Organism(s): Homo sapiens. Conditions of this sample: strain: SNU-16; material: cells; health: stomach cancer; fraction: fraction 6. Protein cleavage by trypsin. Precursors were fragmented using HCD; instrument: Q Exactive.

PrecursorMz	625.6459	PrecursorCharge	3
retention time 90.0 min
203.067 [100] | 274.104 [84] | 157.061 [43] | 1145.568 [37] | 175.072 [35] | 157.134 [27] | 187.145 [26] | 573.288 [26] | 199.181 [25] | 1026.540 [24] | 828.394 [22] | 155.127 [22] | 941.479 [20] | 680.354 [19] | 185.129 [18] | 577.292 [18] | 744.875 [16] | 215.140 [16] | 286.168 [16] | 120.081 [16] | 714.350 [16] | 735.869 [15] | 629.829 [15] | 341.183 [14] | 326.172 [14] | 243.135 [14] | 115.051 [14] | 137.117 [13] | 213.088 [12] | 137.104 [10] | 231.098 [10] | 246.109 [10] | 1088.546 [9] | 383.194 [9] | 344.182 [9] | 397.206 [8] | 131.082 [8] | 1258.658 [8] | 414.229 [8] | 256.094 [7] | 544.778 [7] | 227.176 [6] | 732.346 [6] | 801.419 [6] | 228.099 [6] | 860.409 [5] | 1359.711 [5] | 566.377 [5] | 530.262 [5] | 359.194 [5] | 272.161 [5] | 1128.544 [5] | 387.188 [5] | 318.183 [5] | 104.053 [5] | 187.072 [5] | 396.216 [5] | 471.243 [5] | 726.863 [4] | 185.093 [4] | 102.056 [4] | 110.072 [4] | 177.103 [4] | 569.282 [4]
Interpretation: SDALETLGFLNHYQMK[Label:13C(6)15N(2)] (prob. 0.99)
Mods: a heavy SILAC label on K16; Mass error: +1.9 ppm; Intensity explained: 78%; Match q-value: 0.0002; Source protein: Heterogeneous nuclear ribonucleoprotein L (HNRNPL, P14866); Protein positions: 553-568; Organism: Homo sapiens; Residues whose order the peaks leave open: S1-D2
Fragment annotation:
203.067 [100] <b2> | 274.104 [84] <b3> | 157.061 [43] <?> | 1145.568 [37] <y9> | 175.072 [35] <a2> | 157.134 [27] <internal AL-CO> | 187.145 [26] <internal TL-CO> | 573.288 [26] <y9²⁺> | 199.181 [25] <?> | 1026.540 [24] <?> | 828.394 [22] <y6> | 155.127 [22] <y1> | 941.479 [20] <y7> | 680.354 [19] <y11²⁺> | 185.129 [18] <internal AL> | 577.292 [18] <y4> | 744.875 [16] <y12²⁺> | 215.140 [16] <internal TL> | 286.168 [16] <y2> | 120.081 [16] <Imm-F> | 714.350 [16] <y5> | 735.869 [15] <y12-H2O²⁺> | 629.829 [15] <y10²⁺> | 341.183 [14] <?> | 326.172 [14] <internal LET-H2O> | 243.135 [14] <internal LE> | 115.051 [14] <?> | 137.117 [13] <y1-H2O> | 213.088 [12] <internal ET-H2O> | 137.104 [10] <?> | 231.098 [10] <internal ET> | 246.109 [10] <a3> | 1088.546 [9] <y8> | 383.194 [9] <?> | 344.182 [9] <internal LET> | 397.206 [8] <?> | 131.082 [8] <?> | 1258.658 [8] <y10> | 414.229 [8] <y3> | 256.094 [7] <b3-H2O> | 544.778 [7] <y8²⁺> | 227.176 [6] <?> | 732.346 [6] <?> | 801.419 [6] <y13²⁺> | 228.099 [6] <?> | 860.409 [5] <?> | 1359.711 [5] <y11> | 566.377 [5] <?> | 530.262 [5] <?> | 359.194 [5] <a4> | 272.161 [5] <internal TLG> | 1128.544 [5] <y9-NH3> | 387.188 [5] <b4> | 318.183 [5] <internal LGF> | 104.053 [5] <Imm-M> | 187.072 [5] <internal DA> | 396.216 [5] <y3-H2O> | 471.243 [5] <y7²⁺> | 726.863 [4] <?> | 185.093 [4] <?> | 102.056 [4] <Imm-E> | 110.072 [4] <Imm-H> | 177.103 [4] <?> | 569.282 [4] <?>